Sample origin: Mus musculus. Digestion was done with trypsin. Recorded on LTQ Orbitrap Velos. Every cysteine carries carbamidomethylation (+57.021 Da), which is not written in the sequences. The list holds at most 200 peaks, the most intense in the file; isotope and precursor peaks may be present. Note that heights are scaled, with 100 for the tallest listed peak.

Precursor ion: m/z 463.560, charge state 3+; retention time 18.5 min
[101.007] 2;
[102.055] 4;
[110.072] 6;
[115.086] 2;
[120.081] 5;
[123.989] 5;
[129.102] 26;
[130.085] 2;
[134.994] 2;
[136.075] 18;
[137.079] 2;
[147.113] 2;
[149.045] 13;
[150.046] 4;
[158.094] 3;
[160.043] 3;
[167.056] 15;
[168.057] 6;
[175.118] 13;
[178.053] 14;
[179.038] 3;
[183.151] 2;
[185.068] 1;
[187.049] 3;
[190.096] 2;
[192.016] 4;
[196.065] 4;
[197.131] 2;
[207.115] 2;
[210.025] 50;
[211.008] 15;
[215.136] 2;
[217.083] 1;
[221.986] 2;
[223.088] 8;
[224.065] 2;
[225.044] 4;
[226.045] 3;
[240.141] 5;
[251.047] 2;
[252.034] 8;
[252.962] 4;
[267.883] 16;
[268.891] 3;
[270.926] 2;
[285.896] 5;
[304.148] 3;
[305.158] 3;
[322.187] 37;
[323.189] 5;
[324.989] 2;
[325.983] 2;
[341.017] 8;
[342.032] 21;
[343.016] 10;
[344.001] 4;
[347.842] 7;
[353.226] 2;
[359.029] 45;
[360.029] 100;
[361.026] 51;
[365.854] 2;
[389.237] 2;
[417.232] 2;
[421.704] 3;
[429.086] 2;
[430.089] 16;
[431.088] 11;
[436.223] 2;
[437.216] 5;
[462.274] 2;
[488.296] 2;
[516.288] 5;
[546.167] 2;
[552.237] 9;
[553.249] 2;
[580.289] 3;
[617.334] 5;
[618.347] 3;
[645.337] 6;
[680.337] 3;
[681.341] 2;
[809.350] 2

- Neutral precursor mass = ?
  Evaluating 3 × (m/z − 1.00728) gives 1387.658 Da.

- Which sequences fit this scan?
  M[Oxidation]RIYEKDDFR
Assignment confidence: very high, 99%

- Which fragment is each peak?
  102.055 is imm. E, 120.081 is imm. F, 136.075 is imm. Y, 137.079 is imm. Y 13C, 158.094 is y1-17, 175.118 is y1, 304.148 is b2, 305.158 is y2-17, 322.187 is y2, 323.189 is y2 13C, 389.237 is a3, 417.232 is b3, 437.216 is y3, 552.237 is y4, 580.289 is b4, 645.337 is b5-64, 680.337 is y5, 681.341 is y5 13C

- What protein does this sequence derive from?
  Gamma-crystallin B (Crygb, P04344), residues 91 to 100.